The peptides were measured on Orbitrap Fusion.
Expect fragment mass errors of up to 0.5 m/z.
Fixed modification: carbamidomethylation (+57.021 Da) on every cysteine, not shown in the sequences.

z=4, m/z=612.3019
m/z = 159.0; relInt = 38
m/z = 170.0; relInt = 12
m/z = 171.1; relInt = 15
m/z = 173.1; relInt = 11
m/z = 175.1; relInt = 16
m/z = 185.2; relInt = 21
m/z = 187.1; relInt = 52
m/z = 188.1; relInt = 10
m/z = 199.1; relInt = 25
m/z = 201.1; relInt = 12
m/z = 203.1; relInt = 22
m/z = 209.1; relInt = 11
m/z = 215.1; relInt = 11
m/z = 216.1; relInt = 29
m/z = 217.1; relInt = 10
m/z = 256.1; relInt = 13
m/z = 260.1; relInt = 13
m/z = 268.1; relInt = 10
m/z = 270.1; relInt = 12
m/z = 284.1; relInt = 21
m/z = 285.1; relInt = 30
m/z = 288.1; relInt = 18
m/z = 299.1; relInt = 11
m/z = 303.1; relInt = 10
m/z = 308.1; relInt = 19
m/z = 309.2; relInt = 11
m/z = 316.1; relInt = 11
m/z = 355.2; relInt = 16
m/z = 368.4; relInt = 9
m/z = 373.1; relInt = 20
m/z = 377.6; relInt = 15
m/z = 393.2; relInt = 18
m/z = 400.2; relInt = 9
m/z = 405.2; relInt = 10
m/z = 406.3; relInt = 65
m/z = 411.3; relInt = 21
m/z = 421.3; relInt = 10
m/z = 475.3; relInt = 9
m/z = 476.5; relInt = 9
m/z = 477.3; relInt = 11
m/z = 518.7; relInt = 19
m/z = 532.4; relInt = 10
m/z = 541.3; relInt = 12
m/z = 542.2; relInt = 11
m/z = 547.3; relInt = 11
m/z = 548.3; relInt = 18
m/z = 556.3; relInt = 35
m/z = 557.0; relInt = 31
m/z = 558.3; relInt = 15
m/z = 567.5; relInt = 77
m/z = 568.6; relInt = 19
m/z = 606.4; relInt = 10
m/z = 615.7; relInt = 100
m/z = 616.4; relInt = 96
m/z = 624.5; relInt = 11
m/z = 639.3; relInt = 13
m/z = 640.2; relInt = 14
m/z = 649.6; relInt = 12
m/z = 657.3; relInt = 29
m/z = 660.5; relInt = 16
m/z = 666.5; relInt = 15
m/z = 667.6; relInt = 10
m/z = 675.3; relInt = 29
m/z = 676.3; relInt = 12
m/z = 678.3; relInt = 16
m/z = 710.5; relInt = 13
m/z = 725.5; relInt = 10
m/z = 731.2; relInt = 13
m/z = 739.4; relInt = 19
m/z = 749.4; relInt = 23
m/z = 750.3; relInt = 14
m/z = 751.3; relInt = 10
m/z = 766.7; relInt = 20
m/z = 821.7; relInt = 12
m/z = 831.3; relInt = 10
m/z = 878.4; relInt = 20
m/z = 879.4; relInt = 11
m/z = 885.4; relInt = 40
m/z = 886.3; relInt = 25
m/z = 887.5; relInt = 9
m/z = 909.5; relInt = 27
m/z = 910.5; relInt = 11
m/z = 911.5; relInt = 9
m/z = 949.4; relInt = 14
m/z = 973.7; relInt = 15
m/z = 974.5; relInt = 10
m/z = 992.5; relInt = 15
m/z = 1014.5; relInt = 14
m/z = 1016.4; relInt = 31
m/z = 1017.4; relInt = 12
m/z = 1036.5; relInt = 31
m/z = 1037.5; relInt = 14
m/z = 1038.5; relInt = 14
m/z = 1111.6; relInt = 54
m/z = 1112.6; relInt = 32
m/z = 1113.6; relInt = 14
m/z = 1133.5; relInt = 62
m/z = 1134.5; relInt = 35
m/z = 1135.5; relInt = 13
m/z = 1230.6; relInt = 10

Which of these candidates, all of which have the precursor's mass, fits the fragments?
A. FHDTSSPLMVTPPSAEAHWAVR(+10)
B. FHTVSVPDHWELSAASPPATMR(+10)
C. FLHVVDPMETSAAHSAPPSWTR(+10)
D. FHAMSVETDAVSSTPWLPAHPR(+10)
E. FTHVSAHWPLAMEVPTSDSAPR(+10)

Which one? A, FHDTSSPLMVTPPSAEAHWAVR(+10). The number of matched b and y ions is 28 for A, 9 for B, 10 for C, 7 for D and 7 for E.

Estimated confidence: 99%
Identified fragments:
| m/z | ion |
|---|---|
| 185.2 | y_1 |
| 284.1 | y_2 |
| 355.2 | y_3 |
| 541.3 | y_4 |
| 678.3 | y_5 |
| 878.4 | y_7 |
| 949.4 | y_8 |
| 1036.5 | y_9 |
| 1133.5 | y_10 |
| 567.5 | y_10^2+ |
| 1230.6 | y_11 |
| 615.7 | y_11^2+ |
| 666.5 | y_12^2+ |
| 973.7 | y_18^2+ |
| 285.1 | b_2 |
| 400.2 | b_3 |
| 675.3 | b_6 |
| 885.4 | b_8 |
| 1016.4 | b_9 |
| 749.4 | y_6 or b_14^2+ |
| 159.0 | imm W |
| 676.3 | b_6 isotope |
| 879.4 | y_7 isotope |
| 1017.4 | b_9 isotope |
| 1037.5 | y_9 isotope |
| 1134.5 | y_10 isotope |